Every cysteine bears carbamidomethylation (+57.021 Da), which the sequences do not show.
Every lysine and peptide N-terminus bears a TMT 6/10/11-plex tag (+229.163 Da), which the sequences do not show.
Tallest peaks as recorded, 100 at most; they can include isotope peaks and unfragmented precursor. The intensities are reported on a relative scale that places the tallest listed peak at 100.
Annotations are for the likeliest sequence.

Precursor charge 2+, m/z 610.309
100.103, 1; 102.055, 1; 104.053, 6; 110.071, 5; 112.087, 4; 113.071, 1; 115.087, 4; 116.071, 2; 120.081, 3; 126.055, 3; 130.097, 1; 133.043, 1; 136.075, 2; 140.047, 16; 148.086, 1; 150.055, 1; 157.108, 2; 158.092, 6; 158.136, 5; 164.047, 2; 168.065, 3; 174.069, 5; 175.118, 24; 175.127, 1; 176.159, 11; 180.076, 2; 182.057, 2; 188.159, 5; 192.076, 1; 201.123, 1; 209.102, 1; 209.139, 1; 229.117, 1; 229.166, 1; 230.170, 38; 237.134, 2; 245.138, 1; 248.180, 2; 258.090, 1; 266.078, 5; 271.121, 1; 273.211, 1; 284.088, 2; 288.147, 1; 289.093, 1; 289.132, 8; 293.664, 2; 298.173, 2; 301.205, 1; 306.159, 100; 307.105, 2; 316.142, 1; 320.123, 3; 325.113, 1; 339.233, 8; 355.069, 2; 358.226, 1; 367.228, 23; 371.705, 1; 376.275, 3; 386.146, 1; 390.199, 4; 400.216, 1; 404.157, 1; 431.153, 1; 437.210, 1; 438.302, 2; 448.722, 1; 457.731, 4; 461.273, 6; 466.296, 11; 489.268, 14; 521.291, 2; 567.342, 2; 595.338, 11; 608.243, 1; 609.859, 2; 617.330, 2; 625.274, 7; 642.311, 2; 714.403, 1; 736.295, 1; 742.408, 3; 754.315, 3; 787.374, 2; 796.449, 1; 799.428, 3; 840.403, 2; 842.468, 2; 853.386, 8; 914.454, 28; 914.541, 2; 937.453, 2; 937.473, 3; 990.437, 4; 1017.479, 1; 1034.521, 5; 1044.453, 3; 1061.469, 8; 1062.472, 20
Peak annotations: imm E at 102.055; imm M at 104.053; imm H at 110.071; imm R-NH3 at 112.087; imm F at 120.081; y1-H2O at 157.108; y1-NH3 at 158.092; y1 at 175.118; int VE-CO at 201.123; int VE at 229.117; whole tag at 230.170; y2-H2O at 288.147; y2-NH3 at 289.132; y2 at 306.159; int FGD at 320.123; a1 at 339.233; b1 at 367.228; b4²⁺ at 371.705; b5²⁺ at 400.216; y3-NH3 at 404.157; a2 at 438.302; b6-H2O²⁺ at 448.722; b6²⁺ at 457.731; b2 at 466.296; a3 at 567.342; b3 at 595.338; y5-NH3 at 608.243; y5 at 625.274; b4 at 742.408; y6 at 754.315; b5 at 799.428; y7 at 853.386; b6 at 914.454
Suggested sequence: HVEFGDMR (very strong, 99%)
Modifications: only the fixed ones | Monoisotopic mass: 1218.6018 Da | Share of listed intensity explained: 63% | Cleavages seen: 7 of 7 | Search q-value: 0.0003 | Observed mass: 1218.603 Da

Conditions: Sample: Nematostella vectensis. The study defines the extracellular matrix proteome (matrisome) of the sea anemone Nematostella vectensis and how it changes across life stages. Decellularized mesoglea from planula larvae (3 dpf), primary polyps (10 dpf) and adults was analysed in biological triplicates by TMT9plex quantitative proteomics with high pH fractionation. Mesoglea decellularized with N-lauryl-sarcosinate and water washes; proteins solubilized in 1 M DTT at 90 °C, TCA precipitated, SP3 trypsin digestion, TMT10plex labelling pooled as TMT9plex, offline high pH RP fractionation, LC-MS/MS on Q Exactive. Sample details: material: decellularized mesoglea (extracellular matrix). Proteolysis: trypsin. Run on Q Exactive.